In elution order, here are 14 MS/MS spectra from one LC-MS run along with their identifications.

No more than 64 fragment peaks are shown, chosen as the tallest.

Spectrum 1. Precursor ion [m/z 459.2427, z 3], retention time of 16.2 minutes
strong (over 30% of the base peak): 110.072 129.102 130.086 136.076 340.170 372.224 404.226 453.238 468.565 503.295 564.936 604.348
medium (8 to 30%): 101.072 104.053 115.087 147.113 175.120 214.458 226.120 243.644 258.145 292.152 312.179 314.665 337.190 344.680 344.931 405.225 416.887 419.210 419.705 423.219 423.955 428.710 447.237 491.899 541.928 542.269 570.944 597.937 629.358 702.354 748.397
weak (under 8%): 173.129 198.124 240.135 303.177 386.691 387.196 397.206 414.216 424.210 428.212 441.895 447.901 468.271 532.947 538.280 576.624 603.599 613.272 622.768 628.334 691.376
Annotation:
- y_1+, 175.120
- y_2+, 303.177
- y_3+, 404.226
- y_4+, 503.295
- y_5+, 604.348
- y_6+, 691.376
- y_7+, 748.397
- b_5+, 628.334
- b_5++, 314.665
- b_7++, 386.691
- y_3-NH3+, 387.196
- y_6-H2O++, 337.190
- b_8-H2O++, 428.212
- b_8-NH3++, 428.710
- precursor-H2O+++, 453.238
- imm. Q, 101.072
- imm. M, 104.053
Assignment: MRKPDGSTVTQR
Confidence in the match: confident
Runners-up: none close
Mods: none | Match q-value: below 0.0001 | Precursor neutral mass: 1374.706 Da

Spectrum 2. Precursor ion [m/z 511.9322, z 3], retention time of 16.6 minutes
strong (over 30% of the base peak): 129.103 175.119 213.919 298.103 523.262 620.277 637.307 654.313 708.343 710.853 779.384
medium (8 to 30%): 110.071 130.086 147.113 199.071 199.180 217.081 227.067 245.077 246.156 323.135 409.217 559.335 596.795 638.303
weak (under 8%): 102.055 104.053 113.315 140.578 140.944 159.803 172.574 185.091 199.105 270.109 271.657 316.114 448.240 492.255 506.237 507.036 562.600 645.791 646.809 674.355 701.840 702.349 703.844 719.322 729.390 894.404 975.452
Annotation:
- y_1+, 147.113
- y_4+, 559.335
- y_5+, 674.355
- y_10++, 596.795
- y_11++, 654.313
- y_12++, 710.853
- b_7+, 729.390
- b_9+, 975.452
- y_1-H2O+, 129.103
- y_1-NH3+, 130.086
- y_4-NH3++, 271.657
- y_11-NH3++, 645.791
- y_12-H2O++, 701.840
- y_12-NH3++, 702.349
- a_2+, 199.180
- imm. M, 104.053
Assignment: IIDRSGSMDQRQK
Confidence in the match: confident
Runners-up: none close
Mods: none | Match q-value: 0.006 | Precursor neutral mass: 1532.775 Da
Another precursor seems to contribute: EDAANNYAR/2 at m/z 512.23, with y_1+ 175.119, b_2+ 245.077, y_2+ 246.156, b_3+ 316.114, y_3+ 409.217, y_4+ 523.262, y_5+ 637.307, y_6+ 708.343, y_7+ 779.384, y_8+ 894.404

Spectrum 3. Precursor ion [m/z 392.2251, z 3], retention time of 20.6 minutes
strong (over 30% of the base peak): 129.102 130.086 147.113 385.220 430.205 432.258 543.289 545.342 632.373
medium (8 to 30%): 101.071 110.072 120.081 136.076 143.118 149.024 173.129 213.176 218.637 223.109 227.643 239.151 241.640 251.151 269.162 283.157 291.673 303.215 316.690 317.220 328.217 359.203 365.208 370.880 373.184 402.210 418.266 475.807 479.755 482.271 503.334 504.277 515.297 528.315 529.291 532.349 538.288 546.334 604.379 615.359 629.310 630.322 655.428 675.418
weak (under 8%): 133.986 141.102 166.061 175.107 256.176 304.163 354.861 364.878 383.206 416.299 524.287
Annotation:
- y_1+, 147.113
- y_2+, 303.215
- y_3+, 432.258
- y_4+, 545.342
- y_5+, 632.373
- y_5++, 316.690
- b_3+, 373.184
- b_4+, 430.205
- b_5+, 543.289
- b_6+, 630.322
- y_1-H2O+, 129.102
- y_1-NH3+, 130.086
- y_4-NH3+, 528.315
- a_4+, 402.210
- a_5+, 515.297
Assignment: RSEGLSLERK
Confidence in the match: confident
Runners-up: none close
Mods: none | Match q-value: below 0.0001 | Precursor neutral mass: 1173.653 Da
Another precursor seems to contribute: LHSYATSIRK/3 at m/z 392.56, with b_2+ 251.151, y_3+ 416.299, y_4+ 503.334, y_5+ 604.379, y_6+ 675.418

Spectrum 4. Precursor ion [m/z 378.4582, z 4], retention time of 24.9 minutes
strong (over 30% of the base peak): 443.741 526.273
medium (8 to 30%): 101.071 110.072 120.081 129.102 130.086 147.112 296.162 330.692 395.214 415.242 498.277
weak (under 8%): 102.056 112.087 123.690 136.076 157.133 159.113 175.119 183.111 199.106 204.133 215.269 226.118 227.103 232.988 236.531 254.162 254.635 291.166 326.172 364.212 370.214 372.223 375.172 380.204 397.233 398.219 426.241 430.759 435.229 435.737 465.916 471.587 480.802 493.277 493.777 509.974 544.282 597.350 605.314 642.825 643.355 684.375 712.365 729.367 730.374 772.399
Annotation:
- y_1+, 175.119
- y_5++, 330.692
- y_6++, 395.214
- y_7++, 443.741
- y_7+++, 296.162
- y_8++, 493.277
- b_2+, 254.162
- b_4+, 398.219
- b_5+, 526.273
- y_4-NH3+, 544.282
- y_5-NH3+, 643.355
- y_6-NH3+, 772.399
- y_7-NH3++, 435.229
- b_4-H2O+, 380.204
- b_5-H2O++, 254.635
- a_5+, 498.277
- internal PE-CO, 199.106
- internal PE, 227.103
- internal VPE, 326.172
- internal PEVTRE, 712.365
- imm. Q, 101.071
- imm. E, 102.056
- imm. R-NH3, 112.087
Assignment: RPGSQVPEVTRER
Confidence in the match: confident
Runners-up: none close
Mods: none | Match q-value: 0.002 | Precursor neutral mass: 1509.804 Da

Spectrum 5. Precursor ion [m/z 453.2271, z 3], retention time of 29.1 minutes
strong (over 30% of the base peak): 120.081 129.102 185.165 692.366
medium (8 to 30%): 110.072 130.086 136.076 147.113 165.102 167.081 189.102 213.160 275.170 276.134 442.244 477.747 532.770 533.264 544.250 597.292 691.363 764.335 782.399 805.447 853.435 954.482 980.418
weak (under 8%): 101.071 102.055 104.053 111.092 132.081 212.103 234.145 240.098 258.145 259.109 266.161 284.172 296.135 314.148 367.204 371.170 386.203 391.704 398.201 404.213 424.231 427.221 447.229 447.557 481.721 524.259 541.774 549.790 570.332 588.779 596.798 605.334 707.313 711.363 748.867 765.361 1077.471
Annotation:
- y_1+, 147.113
- y_5+, 711.363
- y_6+, 782.399
- y_6++, 391.704
- y_7+, 853.435
- y_7++, 427.221
- y_8+, 954.482
- y_8++, 477.747
- y_9++, 541.774
- b_2+, 276.134
- y_1-H2O+, 129.102
- y_1-NH3+, 130.086
- y_9-H2O++, 532.770
- y_9-NH3++, 533.264
- y_10-H2O++, 596.798
- y_10-NH3++, 597.292
- b_2-NH3+, 259.109
- precursor-H2O+++, 447.229
- precursor-NH3+++, 447.557
- imm. Q, 101.071
- imm. M, 104.053
- imm. F, 120.081
- imm. Y, 136.076
Assignment: FQQTAAYRNMK
Confidence in the match: confident
Runners-up: none close
Mods: none | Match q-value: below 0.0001 | Precursor neutral mass: 1356.659 Da

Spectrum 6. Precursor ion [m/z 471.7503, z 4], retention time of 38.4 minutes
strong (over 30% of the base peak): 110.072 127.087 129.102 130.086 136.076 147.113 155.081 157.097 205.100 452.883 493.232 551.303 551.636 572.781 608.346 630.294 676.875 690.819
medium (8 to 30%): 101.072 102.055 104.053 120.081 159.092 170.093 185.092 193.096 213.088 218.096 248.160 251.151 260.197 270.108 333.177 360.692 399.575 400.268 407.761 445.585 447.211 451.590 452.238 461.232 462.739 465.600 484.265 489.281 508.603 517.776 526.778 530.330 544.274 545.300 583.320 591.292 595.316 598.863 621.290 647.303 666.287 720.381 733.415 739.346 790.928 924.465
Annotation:
- y_1+, 147.113
- y_10++, 608.346
- y_11++, 676.875
- y_11+++, 451.590
- y_12++, 733.415
- y_12+++, 489.281
- y_13++, 790.928
- y_14+++, 551.303
- y_1-H2O+, 129.102
- y_1-NH3+, 130.086
- a_2+, 205.100
- imm. E, 102.055
- imm. M, 104.053
- imm. H, 110.072
- y_14+++ 13C, 551.636
Assignment: TMADLHTARLENERVK
Confidence in the match: fairly confident
Runners-up: none close
Mods: none | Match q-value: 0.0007 | Precursor neutral mass: 1882.972 Da

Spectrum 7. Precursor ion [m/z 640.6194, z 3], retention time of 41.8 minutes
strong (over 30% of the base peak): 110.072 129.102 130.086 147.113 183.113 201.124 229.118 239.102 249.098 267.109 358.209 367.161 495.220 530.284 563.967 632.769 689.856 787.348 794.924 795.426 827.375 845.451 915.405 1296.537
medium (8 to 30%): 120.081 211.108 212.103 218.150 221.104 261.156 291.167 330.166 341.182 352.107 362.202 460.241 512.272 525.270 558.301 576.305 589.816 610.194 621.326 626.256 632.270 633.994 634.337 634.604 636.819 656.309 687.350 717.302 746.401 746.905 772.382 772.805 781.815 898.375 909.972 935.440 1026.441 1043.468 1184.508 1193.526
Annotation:
- y_1+, 147.113
- y_2+, 261.156
- y_3+, 358.209
- y_14++, 827.375
- b_2+, 267.109
- b_13++, 781.815
- y_1-H2O+, 129.102
- y_1-NH3+, 130.086
- y_3-NH3+, 341.182
- b_2-H2O+, 249.098
- b_3-H2O+, 352.107
- b_5-H2O+, 610.194
- imm. H, 110.072
Assignment: EHCEEYGRMLQADPNK
Confidence in the match: fairly confident
Runners-up: none close
Mods: none | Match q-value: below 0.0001 | Precursor neutral mass: 1918.836 Da

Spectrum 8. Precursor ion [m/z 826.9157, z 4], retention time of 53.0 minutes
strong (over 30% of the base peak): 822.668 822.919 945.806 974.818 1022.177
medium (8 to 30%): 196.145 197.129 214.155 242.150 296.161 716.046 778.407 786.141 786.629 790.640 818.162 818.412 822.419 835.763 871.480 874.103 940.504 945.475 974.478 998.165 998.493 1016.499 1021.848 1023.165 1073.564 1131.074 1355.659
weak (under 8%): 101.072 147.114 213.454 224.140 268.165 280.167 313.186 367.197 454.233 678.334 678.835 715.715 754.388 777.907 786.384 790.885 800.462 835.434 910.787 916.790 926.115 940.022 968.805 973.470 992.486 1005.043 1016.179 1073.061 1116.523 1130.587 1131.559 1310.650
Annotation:
- y_1+, 147.114
- y_15++, 871.480
- y_16++, 940.022
- y_18++, 1073.061
- y_18+++, 715.715
- y_19++, 1130.587
- y_21+++, 835.434
- y_24+++, 945.475
- y_25+++, 974.478
- y_26+++, 998.165
- y_27+++, 1021.848
- b_2+, 242.150
- b_3+, 313.186
- y_8-NH3+, 940.504
- b_2-H2O+, 224.140
- b_3-NH3+, 296.161
- b_4-NH3+, 367.197
- b_5-NH3+, 454.233
- a_1+, 101.072
- a_2+, 214.155
- precursor-H2O++++, 822.419
- precursor-NH3++++, 822.668
- y_18+++ 13C, 716.046
- precursor-NH3++++ 13C, 822.919
- y_21+++ 13C, 835.763
- y_25+++ 13C, 974.818
- y_26+++ 13C, 998.493
- y_18++ 13C, 1073.564
Assignment: QLAASSQDMIDHEHPESTRLTIRQAQVDK
Confidence in the match: fairly confident
Runners-up: none close
Mods: none | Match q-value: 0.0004 | Precursor neutral mass: 3303.634 Da

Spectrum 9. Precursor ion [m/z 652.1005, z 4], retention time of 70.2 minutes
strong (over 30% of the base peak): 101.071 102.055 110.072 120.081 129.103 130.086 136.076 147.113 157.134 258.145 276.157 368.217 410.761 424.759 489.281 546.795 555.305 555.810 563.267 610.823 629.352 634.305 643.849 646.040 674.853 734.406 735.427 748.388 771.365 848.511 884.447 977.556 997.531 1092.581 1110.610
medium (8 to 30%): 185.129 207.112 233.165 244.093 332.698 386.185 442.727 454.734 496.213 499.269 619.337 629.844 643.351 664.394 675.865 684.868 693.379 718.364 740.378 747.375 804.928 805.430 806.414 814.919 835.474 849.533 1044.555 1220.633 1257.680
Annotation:
- y_1+, 147.113
- y_2+, 276.157
- y_5+, 563.267
- y_6+, 634.305
- y_7+, 771.365
- y_7++, 386.185
- y_8+, 884.447
- y_8++, 442.727
- y_9+, 997.531
- y_9++, 499.269
- y_10+, 1110.610
- y_10++, 555.810
- y_11+, 1257.680
- y_11++, 629.352
- y_12++, 693.379
- y_14++, 814.919
- b_2+, 185.129
- b_6+, 664.394
- b_6++, 332.698
- b_7+, 735.427
- b_7++, 368.217
- b_8+, 848.511
- b_8++, 424.759
- b_9+, 977.556
- b_9++, 489.281
- b_10+, 1092.581
- b_10++, 546.795
- b_11+, 1220.633
- b_11++, 610.823
- b_12++, 674.853
- b_13++, 748.388
- b_14++, 804.928
- y_1-H2O+, 129.103
- y_1-NH3+, 130.086
- y_2-H2O+, 258.145
- y_12-NH3++, 684.868
- a_2+, 157.134
- internal DQ, 244.093
- imm. Q, 101.071
- imm. E, 102.055
- imm. H, 110.072
- imm. F, 120.081
- b_14++ 13C, 805.430
Assignment: LAHRVSALEDQQFLIIHATADEK
Confidence in the match: confident
Runners-up: none close
Mods: none | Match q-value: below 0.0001 | Precursor neutral mass: 2604.373 Da

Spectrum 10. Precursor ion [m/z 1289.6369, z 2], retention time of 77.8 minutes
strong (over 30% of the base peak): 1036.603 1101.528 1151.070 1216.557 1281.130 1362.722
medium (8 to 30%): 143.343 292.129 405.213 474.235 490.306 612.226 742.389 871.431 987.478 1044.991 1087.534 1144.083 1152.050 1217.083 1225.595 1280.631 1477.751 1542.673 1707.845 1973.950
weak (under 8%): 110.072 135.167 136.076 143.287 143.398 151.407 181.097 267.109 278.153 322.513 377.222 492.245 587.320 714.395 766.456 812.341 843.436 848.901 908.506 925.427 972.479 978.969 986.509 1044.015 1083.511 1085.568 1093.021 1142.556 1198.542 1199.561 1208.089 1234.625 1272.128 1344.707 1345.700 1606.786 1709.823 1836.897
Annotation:
- y_2+, 278.153
- y_3+, 377.222
- y_4+, 490.306
- y_6+, 766.456
- y_8+, 1036.603
- y_11+, 1362.722
- y_12+, 1477.751
- y_13+, 1606.786
- y_14+, 1707.845
- y_15+, 1836.897
- y_16+, 1973.950
- y_16++, 987.478
- y_17++, 1044.015
- y_18++, 1087.534
- y_19++, 1144.083
- y_20++, 1208.089
- b_2+, 292.129
- b_3+, 405.213
- b_4+, 492.245
- b_6+, 742.389
- b_7+, 871.431
- b_8+, 972.479
- b_9+, 1101.528
- b_10+, 1216.557
- b_13+, 1542.673
- b_17++, 1044.991
- b_19++, 1151.070
- y_11-H2O+, 1344.707
- y_11-NH3+, 1345.700
- y_16-NH3++, 978.969
- b_4-H2O+, 474.235
- b_5-H2O+, 587.320
- b_9-H2O+, 1083.511
- b_10-H2O+, 1198.542
- b_18-NH3++, 1093.021
- b_19-NH3++, 1142.556
- a_6+, 714.395
- a_7+, 843.436
- precursor-H2O++, 1280.631
- precursor-NH3++, 1281.130
- internal HE, 267.109
- imm. H, 110.072
- imm. Y, 136.076
Assignment: YQLSIHETEDPNDNRYLLVMK
Confidence in the match: confident
Runners-up: none close
Mods: none | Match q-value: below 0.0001 | Precursor neutral mass: 2577.259 Da

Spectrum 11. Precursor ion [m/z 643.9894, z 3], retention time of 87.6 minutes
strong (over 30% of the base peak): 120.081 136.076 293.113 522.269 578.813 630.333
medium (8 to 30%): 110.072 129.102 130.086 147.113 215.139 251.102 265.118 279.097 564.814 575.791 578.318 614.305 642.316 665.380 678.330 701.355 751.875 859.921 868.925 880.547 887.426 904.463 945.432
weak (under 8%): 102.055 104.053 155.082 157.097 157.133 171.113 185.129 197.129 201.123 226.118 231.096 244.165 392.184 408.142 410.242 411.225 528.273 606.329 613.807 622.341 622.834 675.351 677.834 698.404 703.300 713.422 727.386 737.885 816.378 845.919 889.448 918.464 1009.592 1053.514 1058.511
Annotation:
- y_1+, 147.113
- y_6+, 703.300
- y_7+, 816.378
- y_8+, 945.432
- y_9+, 1058.511
- y_11++, 613.807
- y_12++, 642.316
- y_13++, 677.834
- b_2+, 293.113
- b_3+, 392.184
- y_1-H2O+, 129.102
- y_1-NH3+, 130.086
- y_2-NH3+, 201.123
- a_2+, 265.118
- internal AGP, 226.118
- internal PALE, 411.225
- imm. E, 102.055
- imm. M, 104.053
- imm. H, 110.072
- imm. Y, 136.076
- y_11++ 13C, 614.305
- y_13++ 13C, 678.330
Assignment: YEVALAGPALELHNCMAK
Confidence in the match: confident
Runners-up: none close
Mods: none | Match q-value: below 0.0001 | Precursor neutral mass: 1928.946 Da

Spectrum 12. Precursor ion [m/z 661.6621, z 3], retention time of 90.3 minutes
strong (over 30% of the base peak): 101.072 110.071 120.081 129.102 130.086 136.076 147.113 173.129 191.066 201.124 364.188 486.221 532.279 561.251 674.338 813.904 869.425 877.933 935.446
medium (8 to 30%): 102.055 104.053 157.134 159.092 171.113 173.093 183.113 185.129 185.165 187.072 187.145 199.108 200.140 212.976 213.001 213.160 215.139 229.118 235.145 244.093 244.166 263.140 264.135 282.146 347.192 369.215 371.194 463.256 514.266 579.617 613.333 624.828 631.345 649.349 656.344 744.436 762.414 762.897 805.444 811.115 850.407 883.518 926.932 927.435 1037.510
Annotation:
- y_1+, 147.113
- y_3+, 347.192
- y_10++, 624.828
- y_13++, 813.904
- y_14++, 877.933
- y_15++, 935.446
- b_2+, 229.118
- y_1-H2O+, 129.102
- y_1-NH3+, 130.086
- y_14-NH3++, 869.425
- y_15-NH3++, 926.932
- a_2+, 201.124
- imm. Q, 101.072
- imm. E, 102.055
- imm. F, 120.081
- y_15-NH3++ 13C, 927.435
Assignment: LDQCFQLRLFEQDAEK
Confidence in the match: fairly confident
Runners-up: none close
Mods: none | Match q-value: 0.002 | Precursor neutral mass: 1981.964 Da

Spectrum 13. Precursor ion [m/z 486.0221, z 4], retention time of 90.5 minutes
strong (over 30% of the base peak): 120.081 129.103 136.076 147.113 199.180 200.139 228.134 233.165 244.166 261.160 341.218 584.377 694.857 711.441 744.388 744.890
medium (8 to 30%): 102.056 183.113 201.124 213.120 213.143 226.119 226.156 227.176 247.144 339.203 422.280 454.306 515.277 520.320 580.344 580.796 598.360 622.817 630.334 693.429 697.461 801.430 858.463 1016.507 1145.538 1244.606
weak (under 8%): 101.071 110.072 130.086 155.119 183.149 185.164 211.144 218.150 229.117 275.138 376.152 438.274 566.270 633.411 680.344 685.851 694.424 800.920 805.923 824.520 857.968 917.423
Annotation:
- y_1+, 147.113
- y_2+, 244.166
- y_4+, 520.320
- y_8++, 515.277
- y_9++, 580.796
- y_10++, 630.334
- y_11++, 694.857
- y_12++, 744.388
- y_13++, 800.920
- y_14++, 857.968
- b_2+, 227.176
- b_3+, 341.218
- b_4+, 454.306
- y_1-H2O+, 129.103
- y_1-NH3+, 130.086
- y_2-H2O+, 226.156
- y_11-H2O++, 685.851
- a_2+, 199.180
- imm. E, 102.056
- imm. H, 110.072
- imm. Y, 136.076
- y_12++ 13C, 744.890
Assignment: IINIVEVMSRHEYLPK
Confidence in the match: confident
Runners-up: none close
Mods: none | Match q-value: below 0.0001 | Precursor neutral mass: 1940.059 Da

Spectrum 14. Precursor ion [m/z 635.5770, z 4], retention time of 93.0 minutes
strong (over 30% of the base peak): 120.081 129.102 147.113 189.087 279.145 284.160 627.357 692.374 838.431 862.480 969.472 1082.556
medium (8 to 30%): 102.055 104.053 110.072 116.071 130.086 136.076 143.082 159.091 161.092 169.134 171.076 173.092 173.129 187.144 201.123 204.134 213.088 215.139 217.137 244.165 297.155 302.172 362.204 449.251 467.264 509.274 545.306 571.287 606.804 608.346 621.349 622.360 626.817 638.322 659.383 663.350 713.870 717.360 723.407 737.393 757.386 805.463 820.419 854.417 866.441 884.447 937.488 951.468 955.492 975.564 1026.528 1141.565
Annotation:
- y_1+, 147.113
- y_6+, 717.360
- y_7+, 854.417
- y_10+, 1141.565
- y_10++, 571.287
- y_11++, 606.804
- y_12++, 663.350
- y_13++, 713.870
- y_14++, 757.386
- b_8+, 884.447
- b_9+, 955.492
- b_10+, 1026.528
- y_1-H2O+, 129.102
- y_1-NH3+, 130.086
- b_4-NH3+, 467.264
- b_6-H2O+, 608.346
- b_7-H2O+, 737.393
- b_8-H2O+, 866.441
- a_1+, 102.055
- a_2+, 201.123
- internal STL-H2O, 284.160
- internal STL, 302.172
- imm. H, 110.072
Assignment: EVVRAAEEAASTLASSIHPEQCIK
Confidence in the match: fairly confident
Runners-up: none close
Mods: none | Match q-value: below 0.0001 | Precursor neutral mass: 2538.279 Da

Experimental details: Sample species: Mus musculus. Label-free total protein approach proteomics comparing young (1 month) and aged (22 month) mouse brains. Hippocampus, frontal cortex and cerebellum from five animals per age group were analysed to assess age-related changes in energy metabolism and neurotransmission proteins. Recorded for this sample: strain: C57BL/10J; extract: SDS lysate, MED FASP LysC and trypsin digest. Proteins were proteolysed with trypsin. Recorded with HCD fragmentation (instrument: Q Exactive HF).